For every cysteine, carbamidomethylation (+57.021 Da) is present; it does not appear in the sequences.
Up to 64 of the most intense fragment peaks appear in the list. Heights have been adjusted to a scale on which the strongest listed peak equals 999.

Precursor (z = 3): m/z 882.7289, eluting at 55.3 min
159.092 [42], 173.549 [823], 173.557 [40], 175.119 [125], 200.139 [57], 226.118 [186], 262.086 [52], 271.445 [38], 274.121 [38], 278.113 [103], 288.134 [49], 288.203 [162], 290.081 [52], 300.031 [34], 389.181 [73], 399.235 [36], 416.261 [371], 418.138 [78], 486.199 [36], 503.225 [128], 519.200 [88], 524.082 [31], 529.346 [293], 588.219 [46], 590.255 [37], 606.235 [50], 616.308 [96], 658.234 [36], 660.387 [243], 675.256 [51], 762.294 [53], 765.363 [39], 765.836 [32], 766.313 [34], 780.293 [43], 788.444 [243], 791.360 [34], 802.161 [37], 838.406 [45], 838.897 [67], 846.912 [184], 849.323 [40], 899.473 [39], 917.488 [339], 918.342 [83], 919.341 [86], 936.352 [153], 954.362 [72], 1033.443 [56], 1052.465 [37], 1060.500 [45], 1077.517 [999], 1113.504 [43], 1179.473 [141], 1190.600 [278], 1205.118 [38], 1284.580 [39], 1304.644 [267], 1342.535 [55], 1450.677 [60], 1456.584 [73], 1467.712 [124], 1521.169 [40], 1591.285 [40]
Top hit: WTCASSSSSPQYNICEQMIQIR
Conf.: very strong
Molecular formula: C110H172N32O38S3; Calculated mass: 2645.1672 Da; Mass error: -0.9 ppm; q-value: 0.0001; Neutral mass: 2645.165 Da; Stretches of unproven order: W1-T2, C3-A4, P10-Q11
Matched peaks: imm. W 159.092, y_1 175.119, int(PQ) 226.118, int(TC) 262.086, int(IC) 274.121, int(YN) 278.113, b_2 288.134, y_2 288.203, int(CE) 290.081, int(PQY) 389.181, y_3-NH3 399.235, y_3 416.261, int(CEQ) 418.138, int(PQYN) 503.225, b_4 519.200, y_4 529.346, b_5-H2O 588.219, b_5 606.235, int(PQYNI) 616.308, y_5 660.387, b_6-H2O 675.256, b_7-H2O 762.294, b_7 780.293, y_6 788.444, y_13-NH3++ 838.406, y_13++ 846.912, b_8-H2O 849.323, y_7-H2O 899.473, y_7 917.488, b_9-H2O 936.352, b_9 954.362, y_8-NH3 1060.500, y_8 1077.517, b_11 1179.473, y_9 1190.600, y_10 1304.644, b_12 1342.535, y_11-NH3 1450.677, b_13 1456.584, y_11 1467.712

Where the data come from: The sample was taken from Mus musculus. Sample details: material: macrophage protein extract; treatment: LPS stimulation overnight; dose: 500 ng/ml LPS; extract: immunoprecipitation with biotinylated monoclonal antibody. The enzyme used for digestion was trypsin. The instrument in this experiment was Orbitrap Fusion Lumos; ions were fragmented by HCD.